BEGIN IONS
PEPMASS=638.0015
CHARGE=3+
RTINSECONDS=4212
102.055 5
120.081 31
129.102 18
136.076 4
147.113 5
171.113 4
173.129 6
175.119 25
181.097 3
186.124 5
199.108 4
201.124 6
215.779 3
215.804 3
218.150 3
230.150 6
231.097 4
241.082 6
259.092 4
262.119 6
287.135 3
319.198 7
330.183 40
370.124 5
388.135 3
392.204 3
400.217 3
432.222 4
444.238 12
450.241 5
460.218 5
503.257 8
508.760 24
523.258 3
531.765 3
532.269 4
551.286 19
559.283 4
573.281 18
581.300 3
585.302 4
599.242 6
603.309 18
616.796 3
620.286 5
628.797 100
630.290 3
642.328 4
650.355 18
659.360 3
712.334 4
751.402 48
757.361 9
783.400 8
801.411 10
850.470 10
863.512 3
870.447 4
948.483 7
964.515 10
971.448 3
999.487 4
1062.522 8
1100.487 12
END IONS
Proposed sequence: TKSTGGAPTFNVTVTMTAK (99%)
Modifications: none; Chemical formula: C82H138N22O28S; Monoisotopic mass: 1910.9772 Da; Precursor error: +2.9 ppm; Share of listed intensity explained: 42%; From protein: Profilin-1 (Pfn1, P62962); Protein positions: 90-108
Identified fragments:
751.402: y7
120.081: Imm-F
551.286: y5
650.355: y6
129.102: y1-H2O
603.309: b7
801.411: b9
850.470: y8
964.515: y9
783.400: b9-H2O
1062.522: b11
948.483: b10
319.198: y3
230.150: b2
201.124: y2-NH3
450.241: y4
147.113: y1
460.218: internal-PTFN
585.302: b7-H2O
532.269: b6
218.150: y2
287.135: internal-TGGA
400.217: b4-H2O
581.300: b12(2+)
392.204: b9-H2O(2+)
531.765: b11(2+)

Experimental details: The sample was prepared from Mus musculus. Recorded for this sample: genotype: wild type; health: healthy. Digest: trypsin. The measurements used Q Exactive HF-X as the mass spectrometer and HCD for fragmentation.